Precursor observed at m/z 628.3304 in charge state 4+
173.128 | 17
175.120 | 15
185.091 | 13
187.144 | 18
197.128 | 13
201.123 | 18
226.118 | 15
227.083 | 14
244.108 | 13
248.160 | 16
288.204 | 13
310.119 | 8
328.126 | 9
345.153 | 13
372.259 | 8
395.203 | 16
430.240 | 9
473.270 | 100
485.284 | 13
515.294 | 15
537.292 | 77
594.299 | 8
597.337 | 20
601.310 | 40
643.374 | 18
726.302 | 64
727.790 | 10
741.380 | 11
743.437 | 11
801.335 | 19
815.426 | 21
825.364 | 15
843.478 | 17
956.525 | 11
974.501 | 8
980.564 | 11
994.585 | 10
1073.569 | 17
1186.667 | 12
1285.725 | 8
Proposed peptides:
1) HSAVSEDVAETVVEEVVEKTPKK	0.90
Mods: none
Chemical formula: C108H180N28O40
Precursor mass error: +0.5 ppm
Explained intensity: 22%
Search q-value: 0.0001
Fragment assignments:
173.128 | 17 "?"
175.120 | 15 "?"
185.091 | 13 "?"
187.144 | 18 "?"
197.128 | 13 "?"
201.123 | 18 "?"
226.118 | 15 "?"
227.083 | 14 "?"
244.108 | 13 "?"
248.160 | 16 "?"
288.204 | 13 "?"
310.119 | 8 "?"
328.126 | 9 "?"
345.153 | 13 "?"
372.259 | 8 "y3"
395.203 | 16 "b4"
430.240 | 9 "?"
473.270 | 100 "?"
485.284 | 13 "?"
515.294 | 15 "?"
537.292 | 77 "?"
594.299 | 8 "?"
597.337 | 20 "?"
601.310 | 40 "?"
643.374 | 18 "y11^2"
726.302 | 64 "b7"
727.790 | 10 "?"
741.380 | 11 "?"
743.437 | 11 "y13^2"
801.335 | 19 "?"
815.426 | 21 "?"
825.364 | 15 "b8"
843.478 | 17 "y15^2"
956.525 | 11 "?"
974.501 | 8 "?"
980.564 | 11 "?"
994.585 | 10 "?"
1073.569 | 17 "?"
1186.667 | 12 "y10"
1285.725 | 8 "y11"

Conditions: Taxon: Mus musculus. Experimental condition: material: nuclear extract; extract: GFP-trap immunoprecipitate. Proteins were cut into peptides with trypsin. Mass spectrometer: Q Exactive HF-X. Fragmentation method: HCD.